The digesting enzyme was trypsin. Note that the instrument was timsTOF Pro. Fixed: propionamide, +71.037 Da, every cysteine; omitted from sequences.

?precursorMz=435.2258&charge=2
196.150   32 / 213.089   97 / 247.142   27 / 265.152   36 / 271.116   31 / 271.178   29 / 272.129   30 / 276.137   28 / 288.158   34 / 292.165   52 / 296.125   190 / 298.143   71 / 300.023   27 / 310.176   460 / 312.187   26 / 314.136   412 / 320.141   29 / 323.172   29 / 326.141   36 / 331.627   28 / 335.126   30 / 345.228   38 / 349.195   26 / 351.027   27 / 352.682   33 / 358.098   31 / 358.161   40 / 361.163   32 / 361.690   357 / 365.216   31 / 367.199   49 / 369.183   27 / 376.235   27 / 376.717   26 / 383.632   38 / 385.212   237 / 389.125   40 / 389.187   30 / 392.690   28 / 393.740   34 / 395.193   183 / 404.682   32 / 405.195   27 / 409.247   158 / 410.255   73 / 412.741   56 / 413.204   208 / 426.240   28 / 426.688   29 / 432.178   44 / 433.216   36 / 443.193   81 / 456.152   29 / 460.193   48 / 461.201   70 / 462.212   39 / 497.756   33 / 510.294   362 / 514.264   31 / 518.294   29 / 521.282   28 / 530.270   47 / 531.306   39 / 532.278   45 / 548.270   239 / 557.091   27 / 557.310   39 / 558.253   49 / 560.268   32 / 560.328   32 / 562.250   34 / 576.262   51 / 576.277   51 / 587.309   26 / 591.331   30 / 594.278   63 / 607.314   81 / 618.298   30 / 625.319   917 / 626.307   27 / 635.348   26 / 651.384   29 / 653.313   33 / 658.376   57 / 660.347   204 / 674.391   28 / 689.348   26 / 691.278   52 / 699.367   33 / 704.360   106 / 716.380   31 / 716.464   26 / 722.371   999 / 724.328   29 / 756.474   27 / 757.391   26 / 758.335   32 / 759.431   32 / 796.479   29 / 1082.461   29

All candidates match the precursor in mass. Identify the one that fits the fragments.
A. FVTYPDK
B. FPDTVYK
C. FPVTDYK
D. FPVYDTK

Result: B, FPDTVYK. Totals of matched b and y ions: 3 for A, 8 for B, 5 for C and 3 for D.

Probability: 98%
Ion assignments:
310.18	y2
409.25	y3
510.29	y4
625.32	y5
722.37	y6
361.69	y6^2
461.20	b4
560.27	b5
292.17	y2-H2O
607.31	y5-H2O
704.36	y6-H2O
352.68	y6-H2O^2
443.19	b4-H2O
532.28	a5
213.09	internal-PD
296.13	internal-PDT-H2O
314.14	internal-PDT
413.20	internal-PDTV
576.26	internal-PDTVY